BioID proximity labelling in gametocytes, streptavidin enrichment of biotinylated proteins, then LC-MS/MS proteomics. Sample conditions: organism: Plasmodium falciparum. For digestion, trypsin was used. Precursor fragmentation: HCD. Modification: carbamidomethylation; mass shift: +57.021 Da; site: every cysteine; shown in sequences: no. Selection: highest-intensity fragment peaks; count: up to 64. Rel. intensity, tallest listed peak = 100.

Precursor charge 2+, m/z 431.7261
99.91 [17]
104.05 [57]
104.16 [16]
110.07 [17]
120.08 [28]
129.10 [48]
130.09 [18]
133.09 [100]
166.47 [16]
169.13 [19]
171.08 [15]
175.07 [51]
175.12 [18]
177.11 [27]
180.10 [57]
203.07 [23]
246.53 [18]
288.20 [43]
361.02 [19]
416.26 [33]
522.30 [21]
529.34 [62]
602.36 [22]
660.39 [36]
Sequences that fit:
- DSMLQIR - 0.99
Formula: C35H63N11O12S
Error: -0.2 ppm
Intensity explained: 41%
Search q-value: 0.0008
Observed mass: 861.438 Da
Residues whose order the peaks leave open: D1-S2
Peak identities:
529.34	y4
104.05	Imm-M
175.07	a2
288.20	y2
660.39	y5
416.26	y3
203.07	b2
175.12	y1